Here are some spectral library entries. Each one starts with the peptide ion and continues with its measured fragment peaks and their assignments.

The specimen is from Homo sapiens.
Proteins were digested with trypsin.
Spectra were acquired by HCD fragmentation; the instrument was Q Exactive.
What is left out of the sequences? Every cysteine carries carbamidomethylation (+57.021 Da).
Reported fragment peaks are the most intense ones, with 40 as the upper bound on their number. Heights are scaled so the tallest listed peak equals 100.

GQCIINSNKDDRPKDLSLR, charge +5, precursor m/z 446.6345
120.0809 = 87; 129.0658 = 44; 129.1022 = 57
133.0430 = 24 (imm. C(cam)); 152.0339 = 27; 169.0605 = 51 (b2-NH3)
175.1188 = 42 (y1); 186.0869 = 38 (b2); 246.1269 = 99
249.1226 = 31; 290.6575 = 30; 333.2026 = 100
347.2000 = 27; 367.2117 = 34 (y9 3+); 375.2343 = 48 (y3)
405.1875 = 100; 411.2286 = 25; 426.2341 = 33
428.3058 = 43; 432.2531 = 32; 441.2348 = 34
488.3194 = 41 (y4); 492.8014 = 31 (y8 2+); 515.2783 = 33 (y13 3+)
518.2707 = 50; 547.6172 = 34; 550.3142 = 60 (y9 2+)
553.2913 = 48 (y14 3+); 590.9870 = 51 (y15 3+); 607.8273 = 47 (y10 2+)
622.3112 = 23; 629.3020 = 30; 646.3286 = 100
671.8732 = 24 (y11 2+); 759.4122 = 30; 772.4111 = 27 (y13 2+)
778.4021 = 24; 816.4351 = 29; 829.4325 = 31 (y14 2+)
863.4957 = 34
Chance of being right: 99%

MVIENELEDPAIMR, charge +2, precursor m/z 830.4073
101.0711 = 8; 102.0552 = 9 (imm. E); 110.0714 = 11
120.0808 = 14; 129.1021 = 30; 136.0754 = 12
147.1126 = 10; 174.0662 = 12; 175.1188 = 16 (y1)
183.1493 = 6; 185.1642 = 7; 199.0709 = 8
199.1802 = 10; 203.1211 = 38 (a2); 215.1392 = 9 (int IE-CO)
216.0976 = 6 (int EN-CO); 226.0823 = 9 (int EN-H2O); 231.1160 = 42 (b2)
243.1334 = 11 (int IE); 244.0927 = 14 (int EN); 303.8745 = 7
306.1596 = 9 (y2); 344.1994 = 8 (b3); 357.1771 = 10 (int IEN)
516.1395 = 6; 587.3321 = 100 (y5); 629.7960 = 6
702.3587 = 15 (y6); 844.4527 = 9; 943.5207 = 9
944.4828 = 31 (y8); 1013.4938 = 9; 1050.5532 = 7
1073.5255 = 15 (y9); 1187.5701 = 31 (y10); 1190.6411 = 19
1298.6068 = 6 (y11-H2O); 1299.5881 = 6 (y11-NH3); 1316.6143 = 22 (y11)
1429.6991 = 12 (y12)
Chance of being right: 99%